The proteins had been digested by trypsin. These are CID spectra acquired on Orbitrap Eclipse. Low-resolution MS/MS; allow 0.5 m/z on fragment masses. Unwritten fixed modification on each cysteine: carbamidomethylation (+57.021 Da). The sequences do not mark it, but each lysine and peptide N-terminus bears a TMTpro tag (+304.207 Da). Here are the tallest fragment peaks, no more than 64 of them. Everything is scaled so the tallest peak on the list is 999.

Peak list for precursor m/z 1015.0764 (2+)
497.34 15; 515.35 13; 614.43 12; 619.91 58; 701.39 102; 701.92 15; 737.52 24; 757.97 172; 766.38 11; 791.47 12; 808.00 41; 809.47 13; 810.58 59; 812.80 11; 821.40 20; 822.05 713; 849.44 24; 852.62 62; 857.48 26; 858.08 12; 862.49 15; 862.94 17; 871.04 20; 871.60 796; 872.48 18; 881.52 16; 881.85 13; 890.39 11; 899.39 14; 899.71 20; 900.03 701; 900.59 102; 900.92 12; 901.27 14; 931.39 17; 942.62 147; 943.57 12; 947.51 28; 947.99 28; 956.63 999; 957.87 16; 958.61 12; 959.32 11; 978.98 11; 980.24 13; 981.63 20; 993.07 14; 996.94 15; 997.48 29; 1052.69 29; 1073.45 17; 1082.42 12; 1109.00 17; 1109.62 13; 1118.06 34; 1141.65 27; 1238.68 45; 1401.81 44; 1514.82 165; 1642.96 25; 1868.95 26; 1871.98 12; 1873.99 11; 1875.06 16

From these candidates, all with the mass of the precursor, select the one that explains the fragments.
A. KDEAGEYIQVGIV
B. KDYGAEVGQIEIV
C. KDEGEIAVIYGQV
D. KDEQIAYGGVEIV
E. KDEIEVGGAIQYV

It's A: KDEAGEYIQVGIV. Count the b and y ions that match: 18 for A, 5 for B, 5 for C, 6 for D and 5 for E.

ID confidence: very high
Peaks accounted for:
- y5, 515.35
- b6^2, 619.91
- b7^2, 701.39
- b1, 737.52
- b8^2, 757.97
- b9^2, 822.05
- b2, 852.62
- b10^2, 871.60
- b11^2, 900.03
- b12^2, 956.63
- b3, 981.63
- b4, 1052.69
- b6, 1238.68
- b7, 1401.81
- b8, 1514.82
- b9, 1642.96